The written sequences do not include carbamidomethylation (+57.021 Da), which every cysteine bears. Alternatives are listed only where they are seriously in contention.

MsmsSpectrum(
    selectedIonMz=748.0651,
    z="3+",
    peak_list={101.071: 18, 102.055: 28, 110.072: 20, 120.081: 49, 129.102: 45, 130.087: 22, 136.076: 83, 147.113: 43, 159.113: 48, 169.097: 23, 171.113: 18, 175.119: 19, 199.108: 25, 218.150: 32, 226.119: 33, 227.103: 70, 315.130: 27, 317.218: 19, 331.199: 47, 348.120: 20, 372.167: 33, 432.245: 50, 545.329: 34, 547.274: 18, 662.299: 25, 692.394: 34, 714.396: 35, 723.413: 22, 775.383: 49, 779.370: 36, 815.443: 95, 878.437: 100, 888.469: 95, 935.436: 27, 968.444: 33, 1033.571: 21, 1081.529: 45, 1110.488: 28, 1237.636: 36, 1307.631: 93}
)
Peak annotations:
147.113: y1
331.199: y3
432.245: y4
547.274: y5
662.299: y6
775.383: y7
888.469: y8
714.396: b6
815.443: b7
129.102: y1-H2O
130.087: y1-NH3
1237.636: b11-H2O
101.071: Q immonium
102.055: E immonium
120.081: F immonium
Putative IDs:
1. RFPEIATPQNTVLIDDTPSK, probable
Modified residues: none
Chemical formula: C99H160N26O33
Error: +4.2 ppm
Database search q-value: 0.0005
Source protein: Mitochondrial import inner membrane translocase subunit TIM50 (Tb07.28B13.70, Q57WJ0)
Residues whose order the peaks leave open: R1-A6, P8-V12, P18-S19

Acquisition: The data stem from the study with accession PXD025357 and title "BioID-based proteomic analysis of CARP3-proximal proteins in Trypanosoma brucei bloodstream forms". The sample material stems from Trypanosoma brucei. Sample details: material: cells; time: bloodstream form. The digesting enzyme was trypsin. The experiment used Q Exactive as its mass spectrometer. Charge deconvolution was applied to those fragments whose charge was readable.